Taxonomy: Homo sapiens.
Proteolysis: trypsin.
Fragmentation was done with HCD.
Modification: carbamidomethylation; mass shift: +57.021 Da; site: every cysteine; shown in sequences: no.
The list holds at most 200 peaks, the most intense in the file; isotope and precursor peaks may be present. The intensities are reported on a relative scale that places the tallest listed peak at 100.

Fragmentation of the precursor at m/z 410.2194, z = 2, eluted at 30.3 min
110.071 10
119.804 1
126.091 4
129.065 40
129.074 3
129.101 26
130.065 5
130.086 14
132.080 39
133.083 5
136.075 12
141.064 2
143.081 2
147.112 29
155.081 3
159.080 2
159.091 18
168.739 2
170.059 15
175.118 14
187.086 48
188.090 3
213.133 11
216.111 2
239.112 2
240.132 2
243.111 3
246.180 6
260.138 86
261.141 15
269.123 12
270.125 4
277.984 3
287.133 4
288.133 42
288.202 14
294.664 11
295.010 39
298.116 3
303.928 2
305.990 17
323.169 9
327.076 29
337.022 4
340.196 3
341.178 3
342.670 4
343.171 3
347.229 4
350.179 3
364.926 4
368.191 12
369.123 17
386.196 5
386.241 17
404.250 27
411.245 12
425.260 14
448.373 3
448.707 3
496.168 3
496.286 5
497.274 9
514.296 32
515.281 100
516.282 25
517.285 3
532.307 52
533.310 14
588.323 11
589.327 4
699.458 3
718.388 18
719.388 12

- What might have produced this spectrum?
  {"TWQGTVK": "99%"}

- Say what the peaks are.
  m/z 147.112: y1
m/z 246.180: y2
m/z 347.229: y3
m/z 404.250: y4
m/z 532.307: y5
m/z 718.388: y6
m/z 288.133: b2
m/z 129.101: y1-H2O
m/z 130.086: y1-NH3
m/z 386.241: y4-H2O
m/z 514.296: y5-H2O
m/z 515.281: y5-NH3
m/z 260.138: a2
m/z 269.123: internal QGT-H2O
m/z 287.133: internal QGT
m/z 159.091: imm. W
m/z 261.141: a2 isotope
m/z 270.125: internal QGT-H2O isotope
m/z 516.282: y5-NH3 isotope
m/z 517.285: y5-NH3 2nd isotope
m/z 533.310: y5 isotope
m/z 719.388: y6 isotope